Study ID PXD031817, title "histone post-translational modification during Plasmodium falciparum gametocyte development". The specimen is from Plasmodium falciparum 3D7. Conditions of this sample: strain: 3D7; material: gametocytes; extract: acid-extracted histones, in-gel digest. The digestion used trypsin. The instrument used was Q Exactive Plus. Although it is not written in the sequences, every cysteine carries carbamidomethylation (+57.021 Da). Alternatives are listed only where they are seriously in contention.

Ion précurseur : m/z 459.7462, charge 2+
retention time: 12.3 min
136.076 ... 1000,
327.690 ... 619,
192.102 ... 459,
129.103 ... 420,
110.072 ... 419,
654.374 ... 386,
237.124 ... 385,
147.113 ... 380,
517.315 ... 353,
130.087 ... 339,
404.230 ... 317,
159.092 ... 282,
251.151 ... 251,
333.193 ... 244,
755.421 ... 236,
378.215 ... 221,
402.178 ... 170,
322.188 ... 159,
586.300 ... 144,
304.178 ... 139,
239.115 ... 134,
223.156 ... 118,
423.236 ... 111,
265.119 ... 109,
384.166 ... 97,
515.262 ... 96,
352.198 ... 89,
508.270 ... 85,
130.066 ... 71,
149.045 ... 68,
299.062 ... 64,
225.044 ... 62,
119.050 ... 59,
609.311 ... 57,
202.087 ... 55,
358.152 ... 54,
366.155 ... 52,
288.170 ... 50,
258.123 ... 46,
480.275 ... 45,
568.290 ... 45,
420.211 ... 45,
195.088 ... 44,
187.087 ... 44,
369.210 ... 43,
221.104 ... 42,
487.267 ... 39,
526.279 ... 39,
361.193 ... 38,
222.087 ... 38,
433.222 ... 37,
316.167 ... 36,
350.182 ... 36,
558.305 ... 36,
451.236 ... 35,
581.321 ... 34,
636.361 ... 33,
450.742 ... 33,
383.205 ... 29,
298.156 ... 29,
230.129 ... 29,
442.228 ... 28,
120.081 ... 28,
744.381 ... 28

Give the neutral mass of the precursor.
917.478 Da. Working: subtract the proton mass 1.00728 from the m/z, then multiply by 2.

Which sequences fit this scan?
YTHLAWK - confident

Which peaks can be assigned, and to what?
mz,ion
110.07,Imm-H
129.10,y1-H2O
130.09,y1-NH3
136.08,Imm-Y
147.11,y1
159.09,Imm-W
221.10,int TH-H2O
223.16,int HL-CO
230.13,int AW-CO
237.12,a2
239.12,int TH
251.15,int HL
258.12,int AW
265.12,b2
316.17,y2-NH3
322.19,int HLA
327.69,y5 2+
333.19,y2
352.20,int THL
369.21,y6-H2O 2+
378.22,y6 2+
384.17,b3-H2O
402.18,b3
404.23,y3
423.24,int THLA
450.74,p-H2O 2+
451.24,p-NH3 2+
487.27,a4
508.27,int HLAW
515.26,b4
517.32,y4
558.31,a5
568.29,b5-H2O
586.30,b5
654.37,y5
755.42,y6